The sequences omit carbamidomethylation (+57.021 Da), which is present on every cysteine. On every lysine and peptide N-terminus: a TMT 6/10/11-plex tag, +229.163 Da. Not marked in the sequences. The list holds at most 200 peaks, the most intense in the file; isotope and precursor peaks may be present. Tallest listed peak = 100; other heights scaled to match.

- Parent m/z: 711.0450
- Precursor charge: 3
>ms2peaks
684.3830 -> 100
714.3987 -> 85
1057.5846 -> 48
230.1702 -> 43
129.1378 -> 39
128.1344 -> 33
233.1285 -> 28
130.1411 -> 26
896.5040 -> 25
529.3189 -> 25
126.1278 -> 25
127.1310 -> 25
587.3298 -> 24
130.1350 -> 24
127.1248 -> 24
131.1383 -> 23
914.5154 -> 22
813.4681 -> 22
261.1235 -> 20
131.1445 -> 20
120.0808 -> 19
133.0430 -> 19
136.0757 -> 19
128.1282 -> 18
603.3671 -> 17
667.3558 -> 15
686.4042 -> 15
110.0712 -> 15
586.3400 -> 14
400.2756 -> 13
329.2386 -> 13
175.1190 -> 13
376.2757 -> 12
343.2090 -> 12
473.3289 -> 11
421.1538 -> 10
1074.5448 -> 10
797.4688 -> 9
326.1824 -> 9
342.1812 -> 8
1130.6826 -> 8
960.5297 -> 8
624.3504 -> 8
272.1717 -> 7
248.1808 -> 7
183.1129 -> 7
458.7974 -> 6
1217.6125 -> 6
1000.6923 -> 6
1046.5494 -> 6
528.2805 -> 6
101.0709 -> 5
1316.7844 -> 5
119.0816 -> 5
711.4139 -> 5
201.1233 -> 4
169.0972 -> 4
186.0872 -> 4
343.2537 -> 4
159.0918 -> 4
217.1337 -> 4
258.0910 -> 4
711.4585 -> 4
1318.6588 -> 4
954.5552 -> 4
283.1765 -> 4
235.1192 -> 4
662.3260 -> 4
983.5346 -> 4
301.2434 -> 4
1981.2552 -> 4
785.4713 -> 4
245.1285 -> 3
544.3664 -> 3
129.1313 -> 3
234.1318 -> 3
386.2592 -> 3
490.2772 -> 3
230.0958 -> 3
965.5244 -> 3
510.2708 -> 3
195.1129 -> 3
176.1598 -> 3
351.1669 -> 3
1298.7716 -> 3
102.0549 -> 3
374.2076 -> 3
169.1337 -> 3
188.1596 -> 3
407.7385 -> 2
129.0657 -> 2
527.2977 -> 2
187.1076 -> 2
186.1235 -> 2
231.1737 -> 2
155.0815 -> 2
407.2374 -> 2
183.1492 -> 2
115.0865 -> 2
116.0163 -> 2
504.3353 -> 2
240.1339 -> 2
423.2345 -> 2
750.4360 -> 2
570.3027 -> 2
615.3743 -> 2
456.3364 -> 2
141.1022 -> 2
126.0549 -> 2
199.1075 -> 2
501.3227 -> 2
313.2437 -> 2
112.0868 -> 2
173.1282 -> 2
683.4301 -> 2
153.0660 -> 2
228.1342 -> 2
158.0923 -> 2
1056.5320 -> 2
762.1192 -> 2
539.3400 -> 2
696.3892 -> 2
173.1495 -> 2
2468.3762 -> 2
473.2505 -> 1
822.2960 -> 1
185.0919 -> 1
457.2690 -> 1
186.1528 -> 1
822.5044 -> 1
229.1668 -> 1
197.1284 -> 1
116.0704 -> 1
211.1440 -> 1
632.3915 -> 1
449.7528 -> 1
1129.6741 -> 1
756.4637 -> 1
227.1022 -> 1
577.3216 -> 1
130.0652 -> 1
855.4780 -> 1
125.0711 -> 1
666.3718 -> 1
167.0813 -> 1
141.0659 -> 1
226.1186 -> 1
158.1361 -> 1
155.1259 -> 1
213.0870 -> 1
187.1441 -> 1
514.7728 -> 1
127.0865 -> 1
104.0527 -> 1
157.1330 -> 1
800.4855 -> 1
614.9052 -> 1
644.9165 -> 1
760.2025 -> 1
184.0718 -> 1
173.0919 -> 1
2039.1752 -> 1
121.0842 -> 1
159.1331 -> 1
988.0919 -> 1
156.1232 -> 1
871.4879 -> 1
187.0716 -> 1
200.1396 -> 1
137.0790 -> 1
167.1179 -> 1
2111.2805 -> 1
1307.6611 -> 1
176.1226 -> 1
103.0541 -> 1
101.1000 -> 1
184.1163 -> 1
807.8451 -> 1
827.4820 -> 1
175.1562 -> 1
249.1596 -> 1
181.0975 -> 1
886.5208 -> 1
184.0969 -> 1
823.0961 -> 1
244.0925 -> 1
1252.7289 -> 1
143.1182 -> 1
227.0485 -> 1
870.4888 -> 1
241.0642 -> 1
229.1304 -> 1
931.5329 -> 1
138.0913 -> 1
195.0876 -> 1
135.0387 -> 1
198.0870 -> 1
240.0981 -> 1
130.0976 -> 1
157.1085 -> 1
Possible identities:
* VAEGQVTCPYLPPFPAR 99%
Calculated monoisotopic mass: 2130.1135 Da; Precursor error: -0.1 ppm; Share of listed intensity explained: 78%; Cleavages seen: 15 of 16; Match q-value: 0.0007; Protein match: Large ribosomal subunit protein mL38 (MRPL38, Q96DV4); Protein's organism: Homo sapiens; Precursor neutral mass: 2130.113 Da; Stretches of unproven order: P15-A16
Assigned peaks: imm Q 101.0709; imm E 102.0549; imm R-NH3 112.0868; imm F 120.0808; imm F 13C 121.0842; tag reporter 126.1278; tag reporter 127.1248; tag reporter 127.1310; tag reporter 128.1282; tag reporter 128.1344; tag reporter 129.1313; tag reporter 129.1378; tag reporter 130.1350; tag reporter 130.1411; tag reporter 131.1383; tag reporter 131.1445; imm C(cam) 133.0430; imm Y 136.0757; imm Y 13C 137.0790; internal-PA-CO 141.1022; y1-H2O 157.1085; y1-NH3 158.0923; internal-PP-CO 167.1179; internal-PA 169.0972; internal-VT-CO 173.1282; y1 175.1190; y1 13C 176.1226; internal-VT-H2O 183.1129; internal-LP-CO 183.1492; internal-GQ 186.0872; internal-EG 187.0716; internal-PP 195.1129; internal-QV-CO 200.1396; internal-VT 201.1233; internal-LP 211.1440; internal-PF-CO 217.1337; internal-QV 228.1342; y2-NH3 229.1304; internal-CP-CO 230.0958; intact tag 230.1702; intact tag 13C 231.1737; internal-PY-CO 233.1285; internal-PY-CO 13C 234.1318; internal-PF 245.1285; internal-CP 258.0910; internal-PY 261.1235; a1 301.2434; y3-NH3 326.1824; b1 329.2386; internal-PPF 342.1812; y3 343.2090; internal-PYL 374.2076; b2 400.2756; internal-CPY 421.1538; y4-NH3 473.2505; y4 490.2772; a3 501.3227; internal-PPFPA 510.2708; b3 529.3189; y5-NH3 570.3027; b4 586.3400; y5 587.3298; y6-NH3 667.3558; y6 684.3830; a5 686.4042; b5-H2O 696.3892; b5 714.3987; a6 785.4713; y7 797.4688; b6 813.4681; a7 886.5208; b7-H2O 896.5040; b7 914.5154; y8 960.5297; a8 1046.5494; b8-H2O 1056.5320; y9 1057.5846; b8 1074.5448; y10 1217.6125; y11 1318.6588

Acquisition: Sample origin: Homo sapiens. Conditions of this sample: material: esophageal biopsy; multiplexed: Barrett's esophagus, paired adjacent normal and non-Barrett's control biopsies. enzyme=trypsin. Instrument: Q Exactive HF-X. Fragment peaks have been charge-reduced to 1+ wherever their charge could be determined.